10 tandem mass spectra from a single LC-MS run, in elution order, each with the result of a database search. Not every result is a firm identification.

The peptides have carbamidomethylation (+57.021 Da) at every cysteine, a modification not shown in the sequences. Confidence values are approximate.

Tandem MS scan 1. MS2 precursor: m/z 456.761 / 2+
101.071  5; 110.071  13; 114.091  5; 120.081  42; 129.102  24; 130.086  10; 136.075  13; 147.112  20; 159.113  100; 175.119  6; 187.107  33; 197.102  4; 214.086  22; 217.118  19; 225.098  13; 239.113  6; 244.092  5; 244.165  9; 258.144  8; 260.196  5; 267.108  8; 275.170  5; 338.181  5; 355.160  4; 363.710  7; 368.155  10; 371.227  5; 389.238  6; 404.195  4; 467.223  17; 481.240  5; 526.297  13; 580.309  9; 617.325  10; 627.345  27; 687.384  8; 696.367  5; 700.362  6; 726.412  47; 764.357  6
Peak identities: nothing assigned
Interpretation: no reliable match

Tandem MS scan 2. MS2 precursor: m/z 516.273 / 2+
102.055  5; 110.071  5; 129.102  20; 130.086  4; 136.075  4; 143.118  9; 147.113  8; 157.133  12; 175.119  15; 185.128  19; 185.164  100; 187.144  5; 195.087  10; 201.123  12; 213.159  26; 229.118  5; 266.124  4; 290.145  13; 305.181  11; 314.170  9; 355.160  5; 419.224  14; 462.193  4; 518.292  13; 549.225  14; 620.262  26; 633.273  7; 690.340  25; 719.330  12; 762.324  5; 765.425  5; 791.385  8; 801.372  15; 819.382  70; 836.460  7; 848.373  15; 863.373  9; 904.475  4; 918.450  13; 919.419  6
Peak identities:
175.119 → y1 +R
518.292 → y4 +TEL
690.340 → y6 +DG
819.382 → y7 +E
213.159 → b2 +VI
801.372 → y7-18
185.164 → a2
102.055 → imm(E)
Interpretation: VIEDGTELR 0.75 / IVTVGDGNEK 0.05
The fragments do not clearly separate these candidates.

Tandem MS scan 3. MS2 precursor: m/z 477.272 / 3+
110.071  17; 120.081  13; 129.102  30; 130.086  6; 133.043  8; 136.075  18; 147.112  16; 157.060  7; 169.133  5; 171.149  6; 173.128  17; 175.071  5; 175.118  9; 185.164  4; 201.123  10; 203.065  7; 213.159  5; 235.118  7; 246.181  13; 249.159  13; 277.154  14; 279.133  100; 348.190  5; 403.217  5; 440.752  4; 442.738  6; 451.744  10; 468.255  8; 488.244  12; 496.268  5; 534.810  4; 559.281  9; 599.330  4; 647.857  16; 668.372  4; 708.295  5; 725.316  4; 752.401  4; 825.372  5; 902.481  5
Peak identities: nothing assigned
Interpretation: no peptide assigned

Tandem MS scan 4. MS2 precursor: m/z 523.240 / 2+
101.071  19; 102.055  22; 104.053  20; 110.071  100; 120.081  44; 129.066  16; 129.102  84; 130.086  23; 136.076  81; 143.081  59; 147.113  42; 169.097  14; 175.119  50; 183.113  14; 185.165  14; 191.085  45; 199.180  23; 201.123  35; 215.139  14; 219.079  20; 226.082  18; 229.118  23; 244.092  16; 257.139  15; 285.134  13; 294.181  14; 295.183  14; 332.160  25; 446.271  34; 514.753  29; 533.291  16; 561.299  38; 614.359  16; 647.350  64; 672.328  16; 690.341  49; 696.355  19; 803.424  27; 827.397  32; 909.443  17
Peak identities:
147.113 → y1 +K
533.291 → y5
696.355 → y6 +Y
827.397 → y7 +M
219.079 → b2 +SM
129.102 → y1-18
130.086 → y1-17
191.085 → a2
102.055 → imm(E)
104.053 → imm(M)
136.076 → imm(Y)
Interpretation: SMMYSGELK 0.85
Elemental formula: C44H72N10O15S2
Theoretical neutral mass: 1044.4620 Da
Residues the ladder does not order: S1-M2, S5-L8

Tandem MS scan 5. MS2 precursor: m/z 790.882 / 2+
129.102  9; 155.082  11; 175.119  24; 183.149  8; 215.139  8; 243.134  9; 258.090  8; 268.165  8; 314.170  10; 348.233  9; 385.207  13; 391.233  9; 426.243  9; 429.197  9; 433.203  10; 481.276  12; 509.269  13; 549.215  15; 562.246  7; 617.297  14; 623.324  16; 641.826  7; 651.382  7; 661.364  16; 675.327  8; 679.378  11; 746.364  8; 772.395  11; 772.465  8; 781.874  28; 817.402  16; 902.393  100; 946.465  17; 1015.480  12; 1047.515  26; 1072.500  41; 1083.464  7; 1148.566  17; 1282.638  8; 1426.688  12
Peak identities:
175.119 → y1 +R
623.324 → y4 +YER
1083.464 → y8
243.134 → b2 +EI
314.170 → b3 +A
385.207 → b4 +A
215.139 → a2
781.874 → precursor-18(2+)
Interpretation: EIAALSEEDYERR 0.85
Elemental formula: C66H105N19O26
Theoretical neutral mass: 1579.7478 Da
Residues the ladder does not order: E1-I2, S6-D9, Y10-R12
Likely also present: GMDQTTQAALEEER (2+, m/z 789.85): y3 433.203, y4 562.246, y5 675.327, y6 746.364, y7 817.402

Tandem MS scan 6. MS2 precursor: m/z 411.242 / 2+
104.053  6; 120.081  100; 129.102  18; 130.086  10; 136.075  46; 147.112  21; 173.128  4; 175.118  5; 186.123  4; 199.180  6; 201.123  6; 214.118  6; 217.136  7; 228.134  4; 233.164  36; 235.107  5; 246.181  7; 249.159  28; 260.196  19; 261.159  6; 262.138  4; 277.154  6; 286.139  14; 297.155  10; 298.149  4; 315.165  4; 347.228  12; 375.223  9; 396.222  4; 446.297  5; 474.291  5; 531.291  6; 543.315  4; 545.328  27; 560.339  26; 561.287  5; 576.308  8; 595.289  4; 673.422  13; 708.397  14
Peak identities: nothing assigned
Interpretation: not identified

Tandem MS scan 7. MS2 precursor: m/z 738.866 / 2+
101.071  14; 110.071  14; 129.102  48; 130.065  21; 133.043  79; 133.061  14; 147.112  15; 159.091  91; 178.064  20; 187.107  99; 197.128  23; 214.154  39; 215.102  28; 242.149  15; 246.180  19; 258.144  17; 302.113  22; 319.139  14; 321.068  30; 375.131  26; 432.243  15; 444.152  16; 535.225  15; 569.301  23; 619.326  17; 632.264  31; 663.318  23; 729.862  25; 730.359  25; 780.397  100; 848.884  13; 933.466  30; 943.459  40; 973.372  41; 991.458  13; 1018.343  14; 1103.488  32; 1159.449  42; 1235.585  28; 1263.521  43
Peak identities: nothing assigned
Interpretation: unassigned

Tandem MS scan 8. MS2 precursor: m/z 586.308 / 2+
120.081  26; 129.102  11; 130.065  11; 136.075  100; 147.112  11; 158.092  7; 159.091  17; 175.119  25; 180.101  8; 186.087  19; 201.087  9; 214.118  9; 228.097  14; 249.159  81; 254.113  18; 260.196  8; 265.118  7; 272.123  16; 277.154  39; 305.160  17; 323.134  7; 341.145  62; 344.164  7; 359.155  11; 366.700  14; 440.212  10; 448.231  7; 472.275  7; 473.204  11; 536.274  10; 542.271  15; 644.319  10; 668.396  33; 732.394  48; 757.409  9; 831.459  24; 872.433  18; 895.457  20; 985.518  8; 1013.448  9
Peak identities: nothing assigned
Interpretation: unidentified

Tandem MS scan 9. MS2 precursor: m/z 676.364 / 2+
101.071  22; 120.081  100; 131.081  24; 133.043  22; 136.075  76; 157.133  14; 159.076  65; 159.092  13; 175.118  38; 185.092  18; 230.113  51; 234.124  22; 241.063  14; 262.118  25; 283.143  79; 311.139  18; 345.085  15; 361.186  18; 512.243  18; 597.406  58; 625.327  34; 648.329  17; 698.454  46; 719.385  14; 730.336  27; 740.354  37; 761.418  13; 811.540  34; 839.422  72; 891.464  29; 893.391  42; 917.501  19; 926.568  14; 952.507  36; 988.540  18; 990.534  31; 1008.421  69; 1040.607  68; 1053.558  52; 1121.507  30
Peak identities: nothing assigned
Interpretation: not identified
A peptide near this m/z would explain some peaks: SAALDYMNYFR (2+, m/z 675.81): b2 159.076, y1 175.118, b3 230.113, y5 730.336, y6 893.391, y7 1008.421, y8 1121.507

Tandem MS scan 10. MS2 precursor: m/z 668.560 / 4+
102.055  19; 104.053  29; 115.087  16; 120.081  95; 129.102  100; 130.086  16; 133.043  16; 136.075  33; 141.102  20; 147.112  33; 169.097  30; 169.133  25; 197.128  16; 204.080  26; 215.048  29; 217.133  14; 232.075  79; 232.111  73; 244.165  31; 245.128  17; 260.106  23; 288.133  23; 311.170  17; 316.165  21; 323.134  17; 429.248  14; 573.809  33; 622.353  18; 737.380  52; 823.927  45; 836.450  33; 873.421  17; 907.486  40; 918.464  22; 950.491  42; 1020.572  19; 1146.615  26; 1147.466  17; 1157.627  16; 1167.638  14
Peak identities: nothing assigned
Interpretation: unassigned

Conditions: The material is from Actinia fragacea. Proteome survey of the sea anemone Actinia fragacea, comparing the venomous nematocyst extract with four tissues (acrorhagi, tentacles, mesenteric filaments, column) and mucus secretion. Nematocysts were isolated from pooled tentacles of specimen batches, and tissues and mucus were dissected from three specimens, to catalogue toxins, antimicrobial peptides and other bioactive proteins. Conditions of this sample: material: nematocysts; extract: SDT buffer protein extract, trypsin digest. The proteins were cleaved with trypsin. Measurements were performed with Q Exactive HF as the instrument.